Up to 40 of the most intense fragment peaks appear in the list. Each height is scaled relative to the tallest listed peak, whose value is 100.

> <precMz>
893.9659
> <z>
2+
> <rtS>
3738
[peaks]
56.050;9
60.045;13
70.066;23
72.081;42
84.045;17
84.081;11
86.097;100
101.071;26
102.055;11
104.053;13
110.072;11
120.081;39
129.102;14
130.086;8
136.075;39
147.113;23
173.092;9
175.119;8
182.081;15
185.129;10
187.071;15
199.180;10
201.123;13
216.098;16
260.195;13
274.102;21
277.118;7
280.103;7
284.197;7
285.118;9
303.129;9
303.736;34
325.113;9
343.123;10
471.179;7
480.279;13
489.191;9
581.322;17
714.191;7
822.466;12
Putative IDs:
#1 ADSSQYLTVGALTGYLK (very high)
Modified residues: none; Molecular formula: C80H127N19O27; Precursor mass error: +1.3 ppm; Explained intensity: 68%; Protein: Exodeoxyribonuclease 7 large subunit (xseA, A0ABM9MQI0); Measured neutral mass: 1785.917 Da
Fragment annotation: y(1)+ (147.113), y(2)+ (260.195), y(4)+ (480.279), y(5)+ (581.322), y(8)+ (822.466), b(2)+ (187.071), b(3)+ (274.102), b(5)+ (489.191), y(1)-H2O+ (129.102), y(1)-NH3+ (130.086), b(4)-H2O+ (343.123), b(5)-H2O+ (471.179), internal AL (185.129), internal TV (201.123), internal SQ (216.098), internal SSQ-H2O (285.118), internal SSQ (303.129), Imm-S (60.045), Imm-V (72.081), Imm-Q-NH3 (84.045), Imm-K-NH3 (84.081), Imm-L/I (86.097), Imm-Q (101.071), Imm-Y (136.075)

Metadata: This sample is of Fructobacillus tropaeoli origin. The sample: strain: CRL 2034; material: cell-free extract; medium: MRSf; time: 24 h growth; extract: size-exclusion chromatography selenium peak fraction, trypsin digest. Proteins were proteolysed with trypsin. The fragmentation method was HCD, and the measurements were made on Q Exactive HF.